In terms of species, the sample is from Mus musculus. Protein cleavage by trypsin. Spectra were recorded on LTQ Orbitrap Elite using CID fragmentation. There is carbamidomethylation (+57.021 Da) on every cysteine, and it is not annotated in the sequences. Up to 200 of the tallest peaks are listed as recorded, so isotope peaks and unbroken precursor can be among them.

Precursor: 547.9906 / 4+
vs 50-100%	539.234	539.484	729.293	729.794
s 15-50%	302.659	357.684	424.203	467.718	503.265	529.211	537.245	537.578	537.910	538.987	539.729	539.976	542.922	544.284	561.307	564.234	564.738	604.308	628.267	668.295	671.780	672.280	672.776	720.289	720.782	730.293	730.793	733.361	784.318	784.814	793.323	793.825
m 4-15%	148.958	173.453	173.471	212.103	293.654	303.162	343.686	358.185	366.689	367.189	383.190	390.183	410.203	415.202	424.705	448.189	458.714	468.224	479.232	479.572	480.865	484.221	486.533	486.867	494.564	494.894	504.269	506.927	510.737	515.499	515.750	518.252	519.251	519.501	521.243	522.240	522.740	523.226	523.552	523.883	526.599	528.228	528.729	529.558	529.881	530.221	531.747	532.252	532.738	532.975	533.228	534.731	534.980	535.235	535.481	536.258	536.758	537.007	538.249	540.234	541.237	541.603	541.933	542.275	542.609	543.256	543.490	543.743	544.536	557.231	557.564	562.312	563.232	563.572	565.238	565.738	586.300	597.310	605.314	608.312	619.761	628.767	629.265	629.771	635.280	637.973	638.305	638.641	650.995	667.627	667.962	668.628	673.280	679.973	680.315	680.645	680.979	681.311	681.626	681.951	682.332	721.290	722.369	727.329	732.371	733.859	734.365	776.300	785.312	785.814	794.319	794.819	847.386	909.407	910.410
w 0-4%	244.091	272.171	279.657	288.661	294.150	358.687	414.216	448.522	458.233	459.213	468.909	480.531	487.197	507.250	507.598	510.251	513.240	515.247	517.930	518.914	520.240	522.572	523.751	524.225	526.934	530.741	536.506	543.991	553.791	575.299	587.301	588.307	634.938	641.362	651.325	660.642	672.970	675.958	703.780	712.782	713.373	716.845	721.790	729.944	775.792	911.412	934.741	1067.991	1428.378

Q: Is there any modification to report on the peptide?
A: No reportable modification.

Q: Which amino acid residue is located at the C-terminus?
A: K, lysine.

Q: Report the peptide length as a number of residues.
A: Residue count: 18.

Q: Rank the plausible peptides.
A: KCTLTQDSQCSDGLCCKK 99%

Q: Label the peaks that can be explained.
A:
ion	m/z
internal QD	244.091
b5-H2O(2+)	293.654
b5-NH3(2+)	294.150
b5(2+)	302.659
b5(2+)+i	303.162
b6-H2O(2+)	357.684
b6-H2O(2+)+i	358.185
b6-H2O(2+)+2i	358.687
b6(2+)	366.689
b6(2+)+i	367.189
y6(2+)	383.190
b3	390.183
b7-H2O(2+)	415.202
b7(2+)	424.203
b7(2+)+i	424.705
y11(3+)	448.189
y11(3+)+i	448.522
b8-H2O(2+)	458.714
b8-H2O(2+)+i	459.213
b8(2+)	467.718
b8(2+)+i	468.224
y8(2+)	484.221
y12(3+)	486.533
y12(3+)+i	486.867
y12(3+)+2i	487.197
b4	503.265
b4+i	504.269
b9-H2O(2+)	522.740
y13(3+)	529.211
b9(2+)	531.747
b9(2+)+i	532.252
precursor-H2O(4+)	543.490
precursor-H2O(4+)+i	543.743
precursor-H2O(4+)+2i	543.991
y9(2+)	564.234
y9(2+)+i	564.738
y9(2+)+2i	565.238
y9(2+)+3i	565.738
b5-H2O	586.300
b5-H2O+i	587.301
b5	604.308
b5+i	605.314
y10(2+)	628.267
y10(2+)+i	628.767
y10(2+)+2i	629.265
y10(2+)+3i	629.771
y11(2+)	671.780
y11(2+)+i	672.280
y11(2+)+2i	672.776
y11(2+)+3i	673.280
b17(3+)	681.626
b12-H2O(2+)	703.780
y12-H2O(2+)	720.289
y12-NH3(2+)	720.782
y12(2+)	729.293
y12(2+)+i	729.794
y12(2+)+2i	730.293
y12(2+)+3i	730.793
b6	732.371
y13-H2O(2+)	784.318
y13-H2O(2+)+i	784.814
y13-H2O(2+)+2i	785.312
y13-H2O(2+)+3i	785.814
y13(2+)	793.323
y13(2+)+i	793.825
b7	847.386

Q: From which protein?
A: Disintegrin and metalloproteinase domain-containing protein 22 (Adam22, Q9R1V6), residues 474 to 491.

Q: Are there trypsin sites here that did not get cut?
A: It contains 2, located after K1 and K17.

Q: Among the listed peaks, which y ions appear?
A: y6, y8, y9, y10, y11, y12 and y13.

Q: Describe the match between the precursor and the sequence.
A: The theoretical m/z is 547.9918, which gives an error of -2.2 ppm.